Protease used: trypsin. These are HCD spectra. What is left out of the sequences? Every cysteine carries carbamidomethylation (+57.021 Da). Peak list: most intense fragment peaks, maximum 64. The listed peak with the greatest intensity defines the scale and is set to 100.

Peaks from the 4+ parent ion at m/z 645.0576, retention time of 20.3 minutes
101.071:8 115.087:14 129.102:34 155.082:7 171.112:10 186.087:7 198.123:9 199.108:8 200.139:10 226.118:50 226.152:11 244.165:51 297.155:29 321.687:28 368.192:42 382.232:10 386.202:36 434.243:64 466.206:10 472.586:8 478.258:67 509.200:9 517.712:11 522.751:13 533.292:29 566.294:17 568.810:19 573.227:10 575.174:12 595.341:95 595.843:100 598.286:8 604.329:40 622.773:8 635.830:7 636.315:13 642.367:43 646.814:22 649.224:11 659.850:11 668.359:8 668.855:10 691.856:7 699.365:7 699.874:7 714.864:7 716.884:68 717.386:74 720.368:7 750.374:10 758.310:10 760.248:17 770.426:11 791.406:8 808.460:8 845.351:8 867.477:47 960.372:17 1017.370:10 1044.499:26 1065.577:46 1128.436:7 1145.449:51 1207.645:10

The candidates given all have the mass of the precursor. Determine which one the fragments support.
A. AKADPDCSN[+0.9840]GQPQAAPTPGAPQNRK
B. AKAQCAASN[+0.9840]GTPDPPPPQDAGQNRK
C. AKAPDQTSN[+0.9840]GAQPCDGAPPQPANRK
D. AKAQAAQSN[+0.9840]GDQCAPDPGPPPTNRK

The answer is A. b and y ions with a match: 22 for A, 1 for B, 1 for C and 1 for D.

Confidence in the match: high
Peak labels: 642.37 [y5] | 321.69 [y5++] | 770.43 [y7] | 867.48 [y8] | 434.24 [y8++] | 1065.58 [y10] | 533.29 [y10++] | 568.81 [y11++] | 1207.65 [y12] | 604.33 [y12++] | 668.36 [y13++] | 716.88 [y14++] | 478.26 [y14+++] | 200.14 [b2] | 386.20 [b4] | 598.29 [b6] | 758.31 [b7] | 845.35 [b8] | 960.37 [b9] | 509.20 [b10++] | 1145.45 [b11] | 573.23 [b11++] | 129.10 [y1-H2O] | 659.85 [y13-NH3++] | 368.19 [b4-H2O] | 155.08 [int PG] | 171.11 [int PT-CO] | 186.09 [int GQ] | 198.12 [int QP-CO] | 199.11 [int PT] | 226.12 [int QP] | 297.16 [int PQA] | 566.29 [int PQAAPT] | 575.17 [int PDCSN[+0.9840]] | 101.07 [immonium Q] | 668.86 [y13++ 13C] | 717.39 [y14++ 13C]